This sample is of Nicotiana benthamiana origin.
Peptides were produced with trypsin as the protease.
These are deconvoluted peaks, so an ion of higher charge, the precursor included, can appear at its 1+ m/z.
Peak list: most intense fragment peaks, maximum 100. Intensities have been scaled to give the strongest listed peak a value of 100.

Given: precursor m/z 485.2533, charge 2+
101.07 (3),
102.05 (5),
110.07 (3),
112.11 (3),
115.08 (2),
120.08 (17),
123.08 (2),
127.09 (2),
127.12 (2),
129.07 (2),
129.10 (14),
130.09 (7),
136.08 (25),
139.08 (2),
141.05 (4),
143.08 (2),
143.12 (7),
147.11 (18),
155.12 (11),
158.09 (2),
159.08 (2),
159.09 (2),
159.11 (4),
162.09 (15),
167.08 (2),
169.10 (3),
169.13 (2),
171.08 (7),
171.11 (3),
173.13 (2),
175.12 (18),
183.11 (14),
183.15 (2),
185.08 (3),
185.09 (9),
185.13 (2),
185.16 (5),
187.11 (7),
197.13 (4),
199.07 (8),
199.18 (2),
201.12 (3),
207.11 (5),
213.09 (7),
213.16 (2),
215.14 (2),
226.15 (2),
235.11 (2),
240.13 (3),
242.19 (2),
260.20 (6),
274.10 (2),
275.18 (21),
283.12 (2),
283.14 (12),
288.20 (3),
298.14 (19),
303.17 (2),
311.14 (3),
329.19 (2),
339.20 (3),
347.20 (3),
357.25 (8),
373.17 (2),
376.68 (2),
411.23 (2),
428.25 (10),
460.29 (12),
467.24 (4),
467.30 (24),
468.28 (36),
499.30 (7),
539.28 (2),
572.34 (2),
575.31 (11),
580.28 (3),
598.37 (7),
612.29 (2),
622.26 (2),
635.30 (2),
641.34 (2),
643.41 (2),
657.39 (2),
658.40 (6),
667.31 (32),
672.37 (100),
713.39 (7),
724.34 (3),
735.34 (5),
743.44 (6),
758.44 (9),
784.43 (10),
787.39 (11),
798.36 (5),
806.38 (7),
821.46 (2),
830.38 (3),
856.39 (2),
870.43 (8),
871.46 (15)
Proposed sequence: (+26.02)-VGDPDLTAR, probability 45%; another sequence or form, probability 55%
Neutral mass: 968.492 Da
Ion assignments: 672.37 [y6], 298.14 [b3], 175.12 [y1], 183.11 [b2], 460.29 [y4], 155.12 [a2], 787.39 [y7], 575.31 [y5], 347.20 [y3], 329.19 [y3-H2O], 158.09 [y1-NH3]